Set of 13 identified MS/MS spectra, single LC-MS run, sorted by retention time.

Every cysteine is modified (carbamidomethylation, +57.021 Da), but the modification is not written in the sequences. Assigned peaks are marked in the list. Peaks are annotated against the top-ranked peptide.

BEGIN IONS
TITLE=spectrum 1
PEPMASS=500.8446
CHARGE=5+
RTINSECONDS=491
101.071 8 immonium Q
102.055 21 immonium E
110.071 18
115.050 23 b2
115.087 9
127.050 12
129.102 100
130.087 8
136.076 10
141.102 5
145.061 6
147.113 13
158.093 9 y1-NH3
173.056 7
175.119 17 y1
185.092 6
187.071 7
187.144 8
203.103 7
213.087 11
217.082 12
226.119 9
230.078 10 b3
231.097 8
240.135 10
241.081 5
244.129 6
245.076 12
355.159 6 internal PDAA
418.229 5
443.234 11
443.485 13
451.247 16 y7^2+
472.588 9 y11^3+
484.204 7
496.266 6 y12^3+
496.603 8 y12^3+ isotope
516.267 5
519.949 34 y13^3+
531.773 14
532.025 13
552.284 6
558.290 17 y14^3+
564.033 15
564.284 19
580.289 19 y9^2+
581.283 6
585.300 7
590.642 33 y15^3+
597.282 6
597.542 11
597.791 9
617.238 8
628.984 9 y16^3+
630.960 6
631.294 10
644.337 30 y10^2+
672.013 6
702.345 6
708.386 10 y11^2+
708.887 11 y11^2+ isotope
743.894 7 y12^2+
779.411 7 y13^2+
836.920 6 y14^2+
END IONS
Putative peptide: GGDEEKDPDAAKKEEERQEALR
Match confidence: confident, 99%
Other contenders: none close
Molecular formula: C101H166N32O42

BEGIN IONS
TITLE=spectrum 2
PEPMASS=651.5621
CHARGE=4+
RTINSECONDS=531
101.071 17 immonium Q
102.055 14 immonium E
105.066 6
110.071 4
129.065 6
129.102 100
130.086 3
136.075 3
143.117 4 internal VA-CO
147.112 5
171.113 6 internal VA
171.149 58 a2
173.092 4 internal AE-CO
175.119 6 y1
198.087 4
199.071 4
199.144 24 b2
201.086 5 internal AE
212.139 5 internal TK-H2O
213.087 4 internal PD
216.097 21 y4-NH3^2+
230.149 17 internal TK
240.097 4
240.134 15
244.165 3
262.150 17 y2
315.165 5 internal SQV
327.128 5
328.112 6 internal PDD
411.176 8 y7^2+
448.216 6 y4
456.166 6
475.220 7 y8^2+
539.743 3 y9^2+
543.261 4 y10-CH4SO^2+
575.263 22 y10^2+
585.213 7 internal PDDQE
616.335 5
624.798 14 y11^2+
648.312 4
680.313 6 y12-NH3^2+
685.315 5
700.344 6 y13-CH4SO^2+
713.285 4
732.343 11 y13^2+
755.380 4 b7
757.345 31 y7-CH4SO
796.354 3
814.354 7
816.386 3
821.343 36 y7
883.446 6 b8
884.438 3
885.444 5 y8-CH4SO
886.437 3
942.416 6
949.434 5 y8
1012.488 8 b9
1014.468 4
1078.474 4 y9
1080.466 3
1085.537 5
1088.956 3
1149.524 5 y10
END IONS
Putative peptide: VVTKPDDQEQSQVAEKPM[+15.9949]EGESR
Match confidence: confident, 99%
Other contenders: none close
Molecular formula: C106H175N31O43S

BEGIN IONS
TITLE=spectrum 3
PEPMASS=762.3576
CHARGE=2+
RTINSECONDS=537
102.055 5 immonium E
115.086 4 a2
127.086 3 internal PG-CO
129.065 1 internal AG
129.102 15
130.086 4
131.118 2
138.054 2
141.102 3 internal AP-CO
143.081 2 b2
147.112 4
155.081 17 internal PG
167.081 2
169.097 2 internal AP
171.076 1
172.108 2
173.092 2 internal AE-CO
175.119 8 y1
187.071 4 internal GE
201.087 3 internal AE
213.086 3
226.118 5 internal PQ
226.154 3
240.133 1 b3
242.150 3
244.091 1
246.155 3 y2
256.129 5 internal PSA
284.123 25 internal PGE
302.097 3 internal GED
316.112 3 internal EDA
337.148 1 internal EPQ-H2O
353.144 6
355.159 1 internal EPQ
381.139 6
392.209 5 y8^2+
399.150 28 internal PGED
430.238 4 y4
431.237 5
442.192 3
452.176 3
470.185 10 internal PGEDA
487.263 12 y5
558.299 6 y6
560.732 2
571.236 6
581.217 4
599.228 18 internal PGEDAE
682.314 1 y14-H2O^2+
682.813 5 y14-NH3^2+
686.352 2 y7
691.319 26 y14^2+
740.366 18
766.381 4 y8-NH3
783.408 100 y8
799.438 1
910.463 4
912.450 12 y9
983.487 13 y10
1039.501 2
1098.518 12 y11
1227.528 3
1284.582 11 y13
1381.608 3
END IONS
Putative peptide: AAPGEDAEPQAGPSAR
Match confidence: confident, 99%
Other contenders: none close
Molecular formula: C62H98N20O25

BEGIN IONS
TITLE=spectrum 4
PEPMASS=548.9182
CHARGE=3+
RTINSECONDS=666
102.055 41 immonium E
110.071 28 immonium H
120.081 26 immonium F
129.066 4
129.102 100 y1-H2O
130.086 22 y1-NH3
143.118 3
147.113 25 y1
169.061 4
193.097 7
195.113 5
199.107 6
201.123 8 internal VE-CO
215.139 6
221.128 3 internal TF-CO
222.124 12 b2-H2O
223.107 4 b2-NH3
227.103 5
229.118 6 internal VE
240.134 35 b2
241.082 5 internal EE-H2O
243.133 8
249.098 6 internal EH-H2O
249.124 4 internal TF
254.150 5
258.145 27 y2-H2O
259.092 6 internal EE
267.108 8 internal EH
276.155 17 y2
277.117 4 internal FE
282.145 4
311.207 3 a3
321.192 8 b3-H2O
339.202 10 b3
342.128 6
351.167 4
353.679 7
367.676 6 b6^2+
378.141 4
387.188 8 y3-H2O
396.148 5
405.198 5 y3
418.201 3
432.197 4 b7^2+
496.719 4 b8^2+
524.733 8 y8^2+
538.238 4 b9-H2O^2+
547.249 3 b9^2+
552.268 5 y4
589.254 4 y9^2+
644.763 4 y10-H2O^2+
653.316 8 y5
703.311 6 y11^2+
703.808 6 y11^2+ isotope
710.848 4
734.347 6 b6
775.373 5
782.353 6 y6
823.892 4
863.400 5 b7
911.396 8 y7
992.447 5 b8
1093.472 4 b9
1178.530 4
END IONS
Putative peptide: [-17.0265]-QKVEEHEETFEEK
Match confidence: confident, 99%
Other contenders: none close
Molecular formula: C71H105N17O28

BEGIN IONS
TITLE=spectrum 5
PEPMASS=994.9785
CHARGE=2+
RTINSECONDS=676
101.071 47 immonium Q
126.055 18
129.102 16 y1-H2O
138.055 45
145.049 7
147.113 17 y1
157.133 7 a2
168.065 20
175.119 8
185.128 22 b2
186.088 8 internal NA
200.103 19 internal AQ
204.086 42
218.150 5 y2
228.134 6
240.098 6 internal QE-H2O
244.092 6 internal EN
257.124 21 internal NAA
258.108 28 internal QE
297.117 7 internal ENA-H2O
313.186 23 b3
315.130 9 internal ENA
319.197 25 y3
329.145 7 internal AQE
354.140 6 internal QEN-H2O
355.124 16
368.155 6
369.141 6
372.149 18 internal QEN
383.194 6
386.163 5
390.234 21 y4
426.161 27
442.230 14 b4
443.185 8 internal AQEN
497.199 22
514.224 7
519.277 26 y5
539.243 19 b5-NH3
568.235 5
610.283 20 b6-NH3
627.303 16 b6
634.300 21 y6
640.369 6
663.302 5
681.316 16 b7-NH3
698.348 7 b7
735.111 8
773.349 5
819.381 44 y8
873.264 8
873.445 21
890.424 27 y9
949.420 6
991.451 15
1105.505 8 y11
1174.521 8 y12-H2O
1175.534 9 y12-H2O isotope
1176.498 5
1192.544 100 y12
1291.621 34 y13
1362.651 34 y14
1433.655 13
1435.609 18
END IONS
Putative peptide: LAQENAAVSNTAGQDEATAK
Match confidence: confident, 99%
Other contenders: none close
Molecular formula: C80H133N25O34

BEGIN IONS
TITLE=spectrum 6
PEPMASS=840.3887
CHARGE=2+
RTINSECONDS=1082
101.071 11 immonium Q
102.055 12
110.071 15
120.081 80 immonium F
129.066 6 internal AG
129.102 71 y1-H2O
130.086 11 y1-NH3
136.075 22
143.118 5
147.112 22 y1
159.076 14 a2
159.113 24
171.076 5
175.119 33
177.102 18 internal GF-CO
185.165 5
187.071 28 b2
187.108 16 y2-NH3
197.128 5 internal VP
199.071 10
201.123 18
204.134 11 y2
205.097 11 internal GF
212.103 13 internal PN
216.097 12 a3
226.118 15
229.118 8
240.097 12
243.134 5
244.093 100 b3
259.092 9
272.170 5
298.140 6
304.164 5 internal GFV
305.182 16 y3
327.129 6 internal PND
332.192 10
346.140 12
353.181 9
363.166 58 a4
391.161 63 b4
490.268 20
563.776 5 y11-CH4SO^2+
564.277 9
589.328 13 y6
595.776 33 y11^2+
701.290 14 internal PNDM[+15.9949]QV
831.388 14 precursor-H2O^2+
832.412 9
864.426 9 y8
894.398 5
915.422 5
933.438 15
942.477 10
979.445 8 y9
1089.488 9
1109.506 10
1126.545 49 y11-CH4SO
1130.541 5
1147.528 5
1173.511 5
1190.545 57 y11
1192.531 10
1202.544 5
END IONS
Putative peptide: DAGFVPNDM[+15.9949]QVGQTGK
Match confidence: confident, 99%
Other contenders: none close
Molecular formula: C70H110N20O26S

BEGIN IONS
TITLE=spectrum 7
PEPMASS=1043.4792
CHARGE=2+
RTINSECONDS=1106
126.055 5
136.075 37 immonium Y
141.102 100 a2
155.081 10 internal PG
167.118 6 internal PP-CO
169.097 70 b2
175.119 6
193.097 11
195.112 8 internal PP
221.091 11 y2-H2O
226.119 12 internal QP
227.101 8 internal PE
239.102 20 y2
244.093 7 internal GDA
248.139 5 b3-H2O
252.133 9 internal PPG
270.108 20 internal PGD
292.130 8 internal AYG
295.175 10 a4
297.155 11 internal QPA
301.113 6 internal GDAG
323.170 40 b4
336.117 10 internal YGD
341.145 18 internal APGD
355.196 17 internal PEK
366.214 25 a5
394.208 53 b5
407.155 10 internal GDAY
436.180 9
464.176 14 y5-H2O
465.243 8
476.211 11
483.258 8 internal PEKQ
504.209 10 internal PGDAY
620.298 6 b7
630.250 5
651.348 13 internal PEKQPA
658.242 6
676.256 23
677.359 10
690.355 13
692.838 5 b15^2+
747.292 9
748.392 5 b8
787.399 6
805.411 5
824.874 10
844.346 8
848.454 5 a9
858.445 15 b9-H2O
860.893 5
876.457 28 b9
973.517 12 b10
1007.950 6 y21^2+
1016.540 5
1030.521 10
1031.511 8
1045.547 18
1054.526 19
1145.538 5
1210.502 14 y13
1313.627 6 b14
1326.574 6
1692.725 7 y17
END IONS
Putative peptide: APPGAPEKQPAPGDAYGDAGYG
Match confidence: confident, 99%
Other contenders: none close
Molecular formula: C92H132N24O32

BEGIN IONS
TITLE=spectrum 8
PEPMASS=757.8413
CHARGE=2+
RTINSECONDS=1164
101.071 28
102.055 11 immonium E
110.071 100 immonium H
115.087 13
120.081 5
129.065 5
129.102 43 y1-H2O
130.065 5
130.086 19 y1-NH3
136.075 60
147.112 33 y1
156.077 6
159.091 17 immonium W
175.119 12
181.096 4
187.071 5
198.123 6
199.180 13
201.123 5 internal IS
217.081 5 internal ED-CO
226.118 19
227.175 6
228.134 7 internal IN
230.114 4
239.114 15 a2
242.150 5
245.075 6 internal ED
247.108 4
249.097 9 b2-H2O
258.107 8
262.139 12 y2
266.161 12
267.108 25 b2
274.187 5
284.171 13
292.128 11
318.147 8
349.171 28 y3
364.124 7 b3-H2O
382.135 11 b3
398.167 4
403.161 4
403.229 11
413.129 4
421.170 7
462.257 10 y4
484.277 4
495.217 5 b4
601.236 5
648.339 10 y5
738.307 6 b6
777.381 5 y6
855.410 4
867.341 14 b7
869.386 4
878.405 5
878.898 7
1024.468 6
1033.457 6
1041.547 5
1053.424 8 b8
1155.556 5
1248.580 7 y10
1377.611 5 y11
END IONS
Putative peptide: HEDINEEWISDK
Match confidence: confident, 99%
Other contenders: none close
Molecular formula: C65H95N17O25

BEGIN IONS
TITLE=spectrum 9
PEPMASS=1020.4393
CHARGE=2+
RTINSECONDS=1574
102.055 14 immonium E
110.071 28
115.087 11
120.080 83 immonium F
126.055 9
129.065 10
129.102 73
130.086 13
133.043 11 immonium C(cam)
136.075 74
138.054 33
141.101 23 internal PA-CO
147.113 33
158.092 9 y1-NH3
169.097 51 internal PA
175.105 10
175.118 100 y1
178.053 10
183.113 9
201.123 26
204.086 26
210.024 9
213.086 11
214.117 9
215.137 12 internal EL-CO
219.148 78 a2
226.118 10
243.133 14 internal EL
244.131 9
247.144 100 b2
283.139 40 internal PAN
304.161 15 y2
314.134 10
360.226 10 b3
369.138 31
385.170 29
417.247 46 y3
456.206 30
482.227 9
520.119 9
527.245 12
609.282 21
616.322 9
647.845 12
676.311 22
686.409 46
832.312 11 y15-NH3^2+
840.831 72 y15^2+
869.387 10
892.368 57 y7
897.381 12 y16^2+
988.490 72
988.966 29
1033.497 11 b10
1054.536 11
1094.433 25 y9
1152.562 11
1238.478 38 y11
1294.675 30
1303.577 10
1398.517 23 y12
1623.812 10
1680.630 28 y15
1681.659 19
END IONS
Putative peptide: FVLPANCGSSDGCEELER
Match confidence: confident, 99%
Other contenders: none close
Molecular formula: C83H130N24O32S2

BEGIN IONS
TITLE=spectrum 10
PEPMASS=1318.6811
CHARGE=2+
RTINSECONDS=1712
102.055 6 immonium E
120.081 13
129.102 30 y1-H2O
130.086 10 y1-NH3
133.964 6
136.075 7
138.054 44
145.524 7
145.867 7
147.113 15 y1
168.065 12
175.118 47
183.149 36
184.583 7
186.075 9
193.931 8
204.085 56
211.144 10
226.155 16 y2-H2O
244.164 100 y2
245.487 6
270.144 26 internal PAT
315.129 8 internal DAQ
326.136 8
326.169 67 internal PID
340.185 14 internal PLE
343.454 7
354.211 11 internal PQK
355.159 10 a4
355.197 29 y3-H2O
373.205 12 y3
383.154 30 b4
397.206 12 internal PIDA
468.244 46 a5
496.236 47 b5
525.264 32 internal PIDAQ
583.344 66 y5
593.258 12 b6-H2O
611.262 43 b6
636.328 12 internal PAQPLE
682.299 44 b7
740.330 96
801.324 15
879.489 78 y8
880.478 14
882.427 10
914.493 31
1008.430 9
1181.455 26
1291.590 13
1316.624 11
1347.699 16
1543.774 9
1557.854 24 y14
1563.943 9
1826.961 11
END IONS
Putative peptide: [-17.0265]-QSSPIDAQPATPLPQKDPAQPLEPK
Match confidence: fairly confident, 90%
Other contenders: none close
Molecular formula: C117H186N30O39

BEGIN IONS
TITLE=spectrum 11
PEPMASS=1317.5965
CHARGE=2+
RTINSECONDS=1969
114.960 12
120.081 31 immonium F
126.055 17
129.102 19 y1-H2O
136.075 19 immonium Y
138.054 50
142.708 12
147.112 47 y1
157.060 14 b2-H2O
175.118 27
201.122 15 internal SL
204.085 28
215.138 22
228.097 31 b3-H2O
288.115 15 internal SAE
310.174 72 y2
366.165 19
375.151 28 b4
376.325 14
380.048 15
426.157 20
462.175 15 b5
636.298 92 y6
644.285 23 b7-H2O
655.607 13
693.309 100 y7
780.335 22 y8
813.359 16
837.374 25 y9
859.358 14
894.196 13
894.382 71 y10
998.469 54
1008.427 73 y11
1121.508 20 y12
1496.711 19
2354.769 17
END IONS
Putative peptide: SSAESSLDFSQSSSLLNGGSGPGGDYK
Match confidence: fairly confident, 90%
Other contenders: none close
Molecular formula: C109H168N30O46

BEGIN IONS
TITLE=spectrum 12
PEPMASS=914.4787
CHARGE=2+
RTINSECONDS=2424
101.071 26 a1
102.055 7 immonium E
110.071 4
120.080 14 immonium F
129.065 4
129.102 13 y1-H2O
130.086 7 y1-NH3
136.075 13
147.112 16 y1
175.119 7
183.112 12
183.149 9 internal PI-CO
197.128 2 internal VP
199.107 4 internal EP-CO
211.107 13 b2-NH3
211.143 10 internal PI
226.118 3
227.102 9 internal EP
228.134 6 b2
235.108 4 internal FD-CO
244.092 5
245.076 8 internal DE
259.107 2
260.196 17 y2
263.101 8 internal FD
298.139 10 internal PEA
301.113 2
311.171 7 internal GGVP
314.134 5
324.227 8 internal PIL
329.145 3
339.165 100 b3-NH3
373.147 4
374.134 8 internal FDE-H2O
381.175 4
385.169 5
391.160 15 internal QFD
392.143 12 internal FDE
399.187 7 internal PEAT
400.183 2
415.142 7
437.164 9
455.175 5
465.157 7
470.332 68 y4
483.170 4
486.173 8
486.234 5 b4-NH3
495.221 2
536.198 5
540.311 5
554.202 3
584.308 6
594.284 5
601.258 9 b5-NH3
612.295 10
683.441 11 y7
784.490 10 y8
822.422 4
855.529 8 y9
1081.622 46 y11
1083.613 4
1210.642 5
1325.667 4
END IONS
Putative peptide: QVQFDEPEATGGVPILK
Match confidence: confident, 99%
Other contenders: none close
Molecular formula: C82H130N20O27

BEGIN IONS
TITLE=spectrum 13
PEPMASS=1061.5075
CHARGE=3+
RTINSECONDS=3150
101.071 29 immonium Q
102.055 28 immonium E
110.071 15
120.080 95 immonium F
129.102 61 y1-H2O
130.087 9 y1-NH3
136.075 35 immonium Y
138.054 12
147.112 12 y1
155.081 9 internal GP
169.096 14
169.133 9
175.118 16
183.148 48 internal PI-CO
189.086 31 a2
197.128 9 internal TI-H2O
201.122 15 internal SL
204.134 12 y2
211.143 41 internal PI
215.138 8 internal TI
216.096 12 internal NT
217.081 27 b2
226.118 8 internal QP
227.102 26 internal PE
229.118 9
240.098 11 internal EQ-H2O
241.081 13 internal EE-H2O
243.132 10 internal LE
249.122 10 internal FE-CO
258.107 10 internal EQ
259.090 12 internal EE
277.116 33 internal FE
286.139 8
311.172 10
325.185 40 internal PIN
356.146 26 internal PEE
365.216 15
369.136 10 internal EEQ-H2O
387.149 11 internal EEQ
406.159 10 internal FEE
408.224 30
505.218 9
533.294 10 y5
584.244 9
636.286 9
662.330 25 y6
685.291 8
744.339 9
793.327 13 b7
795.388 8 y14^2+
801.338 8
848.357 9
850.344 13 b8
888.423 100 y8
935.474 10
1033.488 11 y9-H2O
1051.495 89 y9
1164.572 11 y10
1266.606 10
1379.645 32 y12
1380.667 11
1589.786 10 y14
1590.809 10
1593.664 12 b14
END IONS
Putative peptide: SEEDKGFGPIFEEQPINTIYPEESLEGK
Match confidence: fairly confident, 90%
Other contenders: none close
Molecular formula: C142H212N32O51

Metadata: Organism of origin: Homo sapiens. The peptide ions were fragmented by HCD.